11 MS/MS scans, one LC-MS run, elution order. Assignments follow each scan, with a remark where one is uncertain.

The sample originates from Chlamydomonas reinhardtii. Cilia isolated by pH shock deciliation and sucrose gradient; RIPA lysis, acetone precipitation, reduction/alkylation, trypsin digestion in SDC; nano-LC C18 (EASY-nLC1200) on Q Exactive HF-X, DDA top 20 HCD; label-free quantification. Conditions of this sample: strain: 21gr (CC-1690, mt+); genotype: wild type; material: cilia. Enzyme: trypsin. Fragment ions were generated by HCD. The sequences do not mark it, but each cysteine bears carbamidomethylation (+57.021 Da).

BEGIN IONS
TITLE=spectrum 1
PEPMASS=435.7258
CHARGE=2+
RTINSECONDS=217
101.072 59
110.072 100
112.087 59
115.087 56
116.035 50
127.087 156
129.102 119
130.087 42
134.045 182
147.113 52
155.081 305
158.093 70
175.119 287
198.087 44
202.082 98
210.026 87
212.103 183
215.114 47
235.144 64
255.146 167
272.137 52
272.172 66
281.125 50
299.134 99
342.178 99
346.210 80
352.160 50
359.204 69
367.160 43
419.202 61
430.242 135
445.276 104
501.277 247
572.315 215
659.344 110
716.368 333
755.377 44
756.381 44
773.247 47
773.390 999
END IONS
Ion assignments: 175.119 -> y1 +R, 272.172 -> y2 +P, 359.204 -> y3 +S, 430.242 -> y4 +A, 501.277 -> y5 +A, 572.315 -> y6 +A, 659.344 -> y7 +S, 716.368 -> y8 +G, 773.390 -> y9 +G, 155.081 -> b2 +PG, 212.103 -> b3 +G, 299.134 -> b4 +S, 158.093 -> y1-NH3, 255.146 -> y2-NH3, 342.178 -> y3-NH3, 755.377 -> y9-H2O, 281.125 -> b4-H2O, 352.160 -> b5-H2O, 127.087 -> a2, 202.082 -> GGS internal, 112.087 -> imm. R-NH3
Assignment: PGGSAAASPR (90%)
Share of listed intensity explained: 74%
Measured neutral mass: 869.437 Da

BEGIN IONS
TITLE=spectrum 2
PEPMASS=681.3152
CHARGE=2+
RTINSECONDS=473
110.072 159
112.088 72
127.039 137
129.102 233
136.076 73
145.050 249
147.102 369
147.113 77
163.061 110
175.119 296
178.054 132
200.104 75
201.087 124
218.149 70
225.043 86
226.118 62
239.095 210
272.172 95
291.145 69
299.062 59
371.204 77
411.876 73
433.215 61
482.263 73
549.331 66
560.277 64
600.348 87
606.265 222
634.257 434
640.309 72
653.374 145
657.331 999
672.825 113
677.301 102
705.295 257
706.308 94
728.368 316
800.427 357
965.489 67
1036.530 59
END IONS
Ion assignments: 175.119 -> y1 +R, 560.277 -> y6, 657.331 -> y7 +P, 728.368 -> y8 +A, 433.215 -> y9^2 +H, 634.257 -> b7, 705.295 -> b8 +A, 640.309 -> y7-NH3, 606.265 -> a7, 677.301 -> a8, 226.118 -> APG internal, 110.072 -> imm. H, 112.088 -> imm. R-NH3
Assignment: [Gln->pyro-Glu]-QPSGSGHAPGPSSGR (90%)
Share of listed intensity explained: 48%
Measured neutral mass: 1360.616 Da

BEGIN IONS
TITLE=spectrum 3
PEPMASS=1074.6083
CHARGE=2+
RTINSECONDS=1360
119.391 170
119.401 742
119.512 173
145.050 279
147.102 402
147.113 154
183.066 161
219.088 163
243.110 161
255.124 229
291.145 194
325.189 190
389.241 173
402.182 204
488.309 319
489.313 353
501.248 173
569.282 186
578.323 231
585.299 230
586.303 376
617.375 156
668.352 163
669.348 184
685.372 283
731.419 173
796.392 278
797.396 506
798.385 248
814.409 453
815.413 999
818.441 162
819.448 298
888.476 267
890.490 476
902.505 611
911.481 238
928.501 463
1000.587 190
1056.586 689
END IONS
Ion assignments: none made
Assignment: none found
Measured neutral mass: 2147.202 Da

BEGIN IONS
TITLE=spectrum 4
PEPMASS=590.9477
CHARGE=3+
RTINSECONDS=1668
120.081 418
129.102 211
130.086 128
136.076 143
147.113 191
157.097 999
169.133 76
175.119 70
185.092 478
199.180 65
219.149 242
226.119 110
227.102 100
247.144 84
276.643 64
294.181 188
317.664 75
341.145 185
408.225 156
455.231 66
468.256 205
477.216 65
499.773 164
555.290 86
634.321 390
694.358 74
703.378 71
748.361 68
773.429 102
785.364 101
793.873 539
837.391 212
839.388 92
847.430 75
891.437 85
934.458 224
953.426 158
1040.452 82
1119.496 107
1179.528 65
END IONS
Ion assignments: 147.113 -> y1 +K, 294.181 -> y2 +F, 408.225 -> y3 +N, 634.321 -> y5 +PE, 317.664 -> y5^2, 748.361 -> y6 +N, 1119.496 -> y9 +PCN, 793.873 -> y13^2, 837.391 -> y14^2 +S, 185.092 -> b2 +PS, 129.102 -> y1-H2O, 130.086 -> y1-NH3, 785.364 -> y13-NH3^2, 157.097 -> a2, 227.102 -> PE internal, 341.145 -> NPE internal, 468.256 -> PVRD internal, 120.081 -> imm. F
Assignment: PSPVRDPCNNPENFK (90%)
Share of listed intensity explained: 68%
Measured neutral mass: 1769.821 Da

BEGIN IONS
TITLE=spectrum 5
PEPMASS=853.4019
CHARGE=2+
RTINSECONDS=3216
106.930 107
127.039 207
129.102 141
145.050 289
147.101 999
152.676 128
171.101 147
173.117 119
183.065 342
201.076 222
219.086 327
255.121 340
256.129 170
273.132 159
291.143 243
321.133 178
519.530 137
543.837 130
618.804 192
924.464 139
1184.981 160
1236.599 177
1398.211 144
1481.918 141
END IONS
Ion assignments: none made
Assignment: no peptide assigned
Measured neutral mass: 1704.789 Da

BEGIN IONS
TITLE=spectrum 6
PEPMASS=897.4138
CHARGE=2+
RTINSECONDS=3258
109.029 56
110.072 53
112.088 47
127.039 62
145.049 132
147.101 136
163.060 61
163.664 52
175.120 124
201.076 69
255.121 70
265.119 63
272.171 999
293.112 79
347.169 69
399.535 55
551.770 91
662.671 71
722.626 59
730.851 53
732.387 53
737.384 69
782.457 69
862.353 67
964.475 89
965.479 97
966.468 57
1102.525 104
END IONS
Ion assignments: none made
Assignment: no confident match
Measured neutral mass: 1792.813 Da

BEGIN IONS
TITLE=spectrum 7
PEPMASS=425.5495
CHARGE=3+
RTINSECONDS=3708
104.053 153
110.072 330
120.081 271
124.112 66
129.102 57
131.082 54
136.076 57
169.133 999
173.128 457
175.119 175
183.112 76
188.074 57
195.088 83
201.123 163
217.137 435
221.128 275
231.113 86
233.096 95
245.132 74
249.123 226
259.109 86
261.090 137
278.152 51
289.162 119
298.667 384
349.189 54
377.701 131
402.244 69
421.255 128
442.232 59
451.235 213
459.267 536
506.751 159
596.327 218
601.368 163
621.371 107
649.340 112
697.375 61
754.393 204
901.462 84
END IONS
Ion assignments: none made
Assignment: unassigned
Measured neutral mass: 1273.627 Da

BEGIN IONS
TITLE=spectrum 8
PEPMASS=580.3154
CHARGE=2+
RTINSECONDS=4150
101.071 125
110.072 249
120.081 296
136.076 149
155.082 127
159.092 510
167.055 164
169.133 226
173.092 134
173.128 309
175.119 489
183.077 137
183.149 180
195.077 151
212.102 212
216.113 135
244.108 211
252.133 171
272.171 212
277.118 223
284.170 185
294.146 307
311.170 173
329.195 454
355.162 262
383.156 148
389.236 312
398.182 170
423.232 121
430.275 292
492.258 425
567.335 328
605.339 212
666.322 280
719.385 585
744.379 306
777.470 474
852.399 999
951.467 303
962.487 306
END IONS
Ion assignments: 175.119 -> y1 +R, 430.275 -> y4 +AAL, 567.335 -> y5 +H, 284.170 -> y5^2, 777.470 -> y7 +PL, 389.236 -> y7^2, 383.156 -> b4, 355.162 -> a4, 101.071 -> imm. Q, 110.072 -> imm. H
Assignment: [Gln->pyro-Glu]-QGDVPLHAALR (55%); else anything else (45%)
Measured neutral mass: 1158.616 Da

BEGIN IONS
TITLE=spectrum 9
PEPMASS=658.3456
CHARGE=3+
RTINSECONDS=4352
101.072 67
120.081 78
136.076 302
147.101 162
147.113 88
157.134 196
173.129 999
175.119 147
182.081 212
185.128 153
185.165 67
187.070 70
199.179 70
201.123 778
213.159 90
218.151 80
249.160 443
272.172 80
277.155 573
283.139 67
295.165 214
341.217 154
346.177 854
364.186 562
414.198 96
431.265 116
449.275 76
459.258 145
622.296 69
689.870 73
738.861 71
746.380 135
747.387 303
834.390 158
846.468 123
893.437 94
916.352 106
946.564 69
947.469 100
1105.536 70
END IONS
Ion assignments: none made
Assignment: none found
Measured neutral mass: 1972.015 Da

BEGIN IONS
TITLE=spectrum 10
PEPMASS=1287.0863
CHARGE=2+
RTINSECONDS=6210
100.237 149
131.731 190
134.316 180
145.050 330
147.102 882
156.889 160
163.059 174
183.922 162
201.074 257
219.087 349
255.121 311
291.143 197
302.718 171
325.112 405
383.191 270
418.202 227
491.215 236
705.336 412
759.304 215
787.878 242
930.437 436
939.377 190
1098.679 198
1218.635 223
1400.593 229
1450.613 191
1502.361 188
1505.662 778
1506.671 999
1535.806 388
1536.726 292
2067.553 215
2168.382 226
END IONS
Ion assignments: none made
Assignment: no confident match
Measured neutral mass: 2572.158 Da

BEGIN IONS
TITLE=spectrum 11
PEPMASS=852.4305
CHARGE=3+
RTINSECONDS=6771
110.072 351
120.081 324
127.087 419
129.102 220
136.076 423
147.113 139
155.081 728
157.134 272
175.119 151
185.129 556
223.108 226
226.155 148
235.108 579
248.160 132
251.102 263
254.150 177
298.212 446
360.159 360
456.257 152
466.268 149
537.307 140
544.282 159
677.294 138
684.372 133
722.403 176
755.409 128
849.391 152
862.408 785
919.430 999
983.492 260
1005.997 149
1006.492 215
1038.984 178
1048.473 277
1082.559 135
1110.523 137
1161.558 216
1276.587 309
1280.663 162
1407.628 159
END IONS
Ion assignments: none made
Assignment: none found
Measured neutral mass: 2554.270 Da